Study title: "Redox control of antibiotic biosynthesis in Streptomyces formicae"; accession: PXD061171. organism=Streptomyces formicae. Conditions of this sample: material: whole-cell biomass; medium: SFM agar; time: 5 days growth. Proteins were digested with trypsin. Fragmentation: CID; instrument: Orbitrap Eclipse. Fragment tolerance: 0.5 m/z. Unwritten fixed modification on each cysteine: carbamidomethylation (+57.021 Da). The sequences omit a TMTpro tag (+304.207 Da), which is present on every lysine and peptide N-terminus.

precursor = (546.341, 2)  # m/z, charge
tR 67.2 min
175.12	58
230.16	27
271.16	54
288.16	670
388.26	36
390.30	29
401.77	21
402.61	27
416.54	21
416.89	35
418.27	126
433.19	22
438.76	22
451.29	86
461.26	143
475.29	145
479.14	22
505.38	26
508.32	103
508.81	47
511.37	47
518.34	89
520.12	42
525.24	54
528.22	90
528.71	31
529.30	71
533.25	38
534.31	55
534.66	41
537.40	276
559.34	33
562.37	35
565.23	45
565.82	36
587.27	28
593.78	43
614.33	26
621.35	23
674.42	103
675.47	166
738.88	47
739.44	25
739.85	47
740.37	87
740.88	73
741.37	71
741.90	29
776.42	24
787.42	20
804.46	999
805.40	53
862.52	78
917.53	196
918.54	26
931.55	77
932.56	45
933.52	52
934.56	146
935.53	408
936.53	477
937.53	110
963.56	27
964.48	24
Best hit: ISGIELR [95%]
Modifications: only the fixed ones
Elemental formula: C42[13C]7H87N11[15N]2O14
Monoisotopic mass: 1090.6671 Da
Matched intensity: 47%
Bonds covered: 6 of 6
Protein: o-succinylbenzoate synthase (KY5_7740, A0A291QMH2)
Position in protein: 3-9
Organism: Streptomyces formicae
Ion assignments: [(175.12, "y1"), (271.16, "y2-NH3"), (288.16, "y2"), (390.30, "a1"), (418.27, "b1"), (505.38, "b2"), (534.31, "a3"), (537.40, "precursor-H2O²⁺"), (562.37, "b3"), (587.27, "y5"), (674.42, "y6"), (675.47, "b4"), (776.42, "a5"), (804.46, "b5"), (805.40, "b5 isotope"), (917.53, "b6"), (918.54, "b6 isotope")]